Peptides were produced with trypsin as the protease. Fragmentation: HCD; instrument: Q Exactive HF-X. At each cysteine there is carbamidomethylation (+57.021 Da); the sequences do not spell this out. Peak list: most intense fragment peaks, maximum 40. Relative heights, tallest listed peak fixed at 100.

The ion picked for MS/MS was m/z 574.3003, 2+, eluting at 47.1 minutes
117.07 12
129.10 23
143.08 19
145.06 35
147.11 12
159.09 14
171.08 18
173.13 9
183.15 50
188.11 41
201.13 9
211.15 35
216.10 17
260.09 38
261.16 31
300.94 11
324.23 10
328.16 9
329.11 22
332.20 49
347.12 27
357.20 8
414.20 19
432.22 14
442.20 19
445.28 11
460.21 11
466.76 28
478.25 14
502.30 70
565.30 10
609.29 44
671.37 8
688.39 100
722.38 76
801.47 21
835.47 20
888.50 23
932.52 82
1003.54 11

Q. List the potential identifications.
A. SGDSLWGIANK [high, 99%]

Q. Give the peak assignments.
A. a2 = 117.07, y1-H2O = 129.10, b2 = 145.06, y1 = 147.11, imm. W = 159.09, int SL-CO = 173.13, int SL = 201.13, b3 = 260.09, y2 = 261.16, b4-H2O = 329.11, y3 = 332.20, b4 = 347.12, int LWG = 357.20, a5 = 432.22, b5-H2O = 442.20, y4 = 445.28, b5 = 460.21, y5 = 502.30, y6-NH3 = 671.37, y6 = 688.39, y7 = 801.47, y8 = 888.50, y9 = 1003.54